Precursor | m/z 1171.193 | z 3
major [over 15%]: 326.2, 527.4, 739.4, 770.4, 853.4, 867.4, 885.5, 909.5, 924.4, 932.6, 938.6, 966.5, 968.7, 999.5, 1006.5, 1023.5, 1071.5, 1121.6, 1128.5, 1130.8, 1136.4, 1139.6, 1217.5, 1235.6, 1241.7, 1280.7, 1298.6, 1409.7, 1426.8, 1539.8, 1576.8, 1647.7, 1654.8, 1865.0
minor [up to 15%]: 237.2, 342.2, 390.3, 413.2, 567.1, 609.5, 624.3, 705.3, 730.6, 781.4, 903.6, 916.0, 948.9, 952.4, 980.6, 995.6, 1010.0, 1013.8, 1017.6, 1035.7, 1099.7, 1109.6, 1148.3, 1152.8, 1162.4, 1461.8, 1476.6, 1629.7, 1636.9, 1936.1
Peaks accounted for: [(237.2, "b2"), (390.3, "y4"), (527.4, "y5"), (624.3, "b7"), (739.4, "b8"), (770.4, "y7"), (853.4, "b9"), (867.4, "y8-H2O"), (885.5, "y8"), (966.5, "b10"), (968.7, "y18++"), (1006.5, "b11-NH3"), (1023.5, "b11"), (1071.5, "y9"), (1128.5, "y10"), (1136.4, "b23++"), (1217.5, "b13-H2O"), (1235.6, "b13"), (1241.7, "y11"), (1280.7, "y12-H2O"), (1298.6, "y12"), (1409.7, "y13-NH3"), (1426.8, "y13"), (1461.8, "b15"), (1539.8, "y14"), (1576.8, "b16"), (1636.9, "y15-H2O"), (1647.7, "b17"), (1654.8, "y15"), (1865.0, "y17"), (1936.1, "y18")]
Leading candidate: VHGADSGDNLGPDPEDAPIDLQGLGWDNEHGEGK (near certain)
Modified residues: none
Share of listed intensity explained: 67%
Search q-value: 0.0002

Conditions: Sample conditions: run type: fraction series; organism: Candidatus Nanohaloarchaeum antarcticus with Halorubrum lacusprofundi (enrichment co-culture); material: cells (whole cell protein extract); extract: SDS-PAGE gel slice, in-gel trypsin digest; fraction: gel slice 95-175 kDa. Proteolysis: trypsin. The data come from Orbitrap Fusion Lumos. Low-resolution MS/MS; allow 0.5 m/z on fragment masses.